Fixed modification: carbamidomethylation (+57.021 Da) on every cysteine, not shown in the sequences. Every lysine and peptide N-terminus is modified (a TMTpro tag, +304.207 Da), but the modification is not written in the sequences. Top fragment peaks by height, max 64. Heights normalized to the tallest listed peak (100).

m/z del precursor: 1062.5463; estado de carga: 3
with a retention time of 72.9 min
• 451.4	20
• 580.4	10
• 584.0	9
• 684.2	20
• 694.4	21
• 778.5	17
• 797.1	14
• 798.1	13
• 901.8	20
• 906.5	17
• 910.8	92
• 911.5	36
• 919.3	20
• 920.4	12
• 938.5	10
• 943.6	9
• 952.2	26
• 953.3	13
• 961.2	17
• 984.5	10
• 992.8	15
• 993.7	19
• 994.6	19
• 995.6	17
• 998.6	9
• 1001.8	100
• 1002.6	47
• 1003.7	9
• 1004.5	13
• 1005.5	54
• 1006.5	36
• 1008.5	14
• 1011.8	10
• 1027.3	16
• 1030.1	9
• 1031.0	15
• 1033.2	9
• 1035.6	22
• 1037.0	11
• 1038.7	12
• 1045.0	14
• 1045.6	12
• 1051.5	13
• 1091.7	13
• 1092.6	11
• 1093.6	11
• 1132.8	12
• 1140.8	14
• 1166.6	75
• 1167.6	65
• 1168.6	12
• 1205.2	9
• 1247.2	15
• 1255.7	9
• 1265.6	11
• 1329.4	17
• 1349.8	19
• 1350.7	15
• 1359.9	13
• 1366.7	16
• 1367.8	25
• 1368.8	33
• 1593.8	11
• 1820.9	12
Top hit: GDSTLQVSSGLNENLTVN(deam)GGGWNEK, 95%
Mods: deamidation on N18 | Precursor mass error: +1.2 ppm | Bond coverage: 14 of 24 | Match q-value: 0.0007 | Protein: Protein LYRIC (MTDH, Q86UE4) | Species: Homo sapiens | Observed mass: 3184.617 Da
Identified fragments:
• 451.4	20 <y1>
• 580.4	10 <y2>
• 584.0	9 <y8++>
• 684.2	20 <y10++>
• 694.4	21 <y3>
• 778.5	17 <b5>
• 797.1	14 <b13++>
• 798.1	13 <?>
• 901.8	20 <?>
• 906.5	17 <b6>
• 910.8	92 <b15++>
• 911.5	36 <?>
• 919.3	20 <?>
• 920.4	12 <?>
• 938.5	10 <?>
• 943.6	9 <?>
• 952.2	26 <b16-H2O++>
• 953.3	13 <?>
• 961.2	17 <b16++>
• 984.5	10 <?>
• 992.8	15 <?>
• 993.7	19 <?>
• 994.6	19 <y6>
• 995.6	17 <?>
• 998.6	9 <?>
• 1001.8	100 <b17-H2O++>
• 1002.6	47 <?>
• 1003.7	9 <?>
• 1004.5	13 <y16++>
• 1005.5	54 <b7>
• 1006.5	36 <b7 isotope>
• 1008.5	14 <?>
• 1011.8	10 <?>
• 1027.3	16 <?>
• 1030.1	9 <?>
• 1031.0	15 <?>
• 1033.2	9 <?>
• 1035.6	22 <?>
• 1037.0	11 <?>
• 1038.7	12 <y17-H2O++>
• 1045.0	14 <?>
• 1045.6	12 <?>
• 1051.5	13 <y7>
• 1091.7	13 <?>
• 1092.6	11 <?>
• 1093.6	11 <?>
• 1132.8	12 <?>
• 1140.8	14 <y19++>
• 1166.6	75 <y8>
• 1167.6	65 <y8 isotope>
• 1168.6	12 <?>
• 1205.2	9 <?>
• 1247.2	15 <?>
• 1255.7	9 <?>
• 1265.6	11 <y9>
• 1329.4	17 <?>
• 1349.8	19 <b11>
• 1350.7	15 <b11 isotope>
• 1359.9	13 <?>
• 1366.7	16 <y10>
• 1367.8	25 <?>
• 1368.8	33 <?>
• 1593.8	11 <y12>
• 1820.9	12 <?>

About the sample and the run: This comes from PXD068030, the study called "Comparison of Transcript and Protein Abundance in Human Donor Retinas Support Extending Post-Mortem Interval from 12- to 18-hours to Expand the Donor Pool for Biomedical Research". Organism of origin: Homo sapiens. Experimental condition: material: retina (macular punch inferior to fovea); mixed in multiplex: post-mortem interval 12 h and 18 h, 7 donors; fraction: high pH fraction 23% acetonitrile. Proteins were proteolysed with trypsin. Acquired on Orbitrap Eclipse with CID. MS2 resolution: low (0.5 m/z tolerance).